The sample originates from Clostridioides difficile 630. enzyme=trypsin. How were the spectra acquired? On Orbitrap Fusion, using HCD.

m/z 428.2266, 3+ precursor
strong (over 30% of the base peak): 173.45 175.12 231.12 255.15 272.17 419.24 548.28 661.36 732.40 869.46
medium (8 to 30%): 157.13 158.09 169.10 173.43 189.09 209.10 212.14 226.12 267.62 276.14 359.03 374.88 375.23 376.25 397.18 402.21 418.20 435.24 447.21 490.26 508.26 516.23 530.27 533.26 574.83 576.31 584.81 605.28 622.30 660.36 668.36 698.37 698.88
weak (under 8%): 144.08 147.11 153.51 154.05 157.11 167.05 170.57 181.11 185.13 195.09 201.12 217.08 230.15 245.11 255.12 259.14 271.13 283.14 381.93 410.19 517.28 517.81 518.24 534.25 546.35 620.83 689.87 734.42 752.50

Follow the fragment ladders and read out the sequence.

Converting the precursor at m/z 428.2266 (3+) to neutral mass gives 1281.658 Da.

For the y series, read from the C-terminus and start from water plus a proton (19.018):
y1 175.12: +156.10 = R
y2 272.17: +97.05 = P
y3 419.24: +147.07 = F
y4 548.28: +129.04 = E
y5 661.36: +113.08 = L/I
y6 732.40: +71.04 = A
y7 869.46: +137.06 = H
From the last y ion to the whole peptide (MH+): 413.21 = unidentified residues

Result: (413.21 Da)HALEFPR, incomplete where a mass is shown. L stands for leucine or isoleucine, which have the same mass.

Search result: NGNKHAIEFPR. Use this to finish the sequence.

Gap 413.21 -> NGNK (413.202)
The whole peptide comes to 1281.658 Da, against 1281.658 measured.

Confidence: near certain
Peak labels: 144.08: a2+ | 157.11: y1-H2O+ | 157.13: int AI-CO | 158.09: y1-NH3+ | 175.12: y1+ | 181.11: int HA-CO | 185.13: int AI | 209.10: int HA | 255.15: y2-NH3+ | 267.62: b5-NH3++ | 272.17: y2+ | 276.14: b5++ | 397.18: b4-NH3+ | 402.21: y3-NH3+ | 419.24: y3+ | 435.24: y7++ | 530.27: y4-H2O+ | 533.26: b5-H2O+ | 548.28: y4+ | 576.31: y10-NH3++ | 584.81: y10++ | 605.28: b6-NH3+ | 622.30: b6+ | 661.36: y5+ | 732.40: y6+ | 869.46: y7+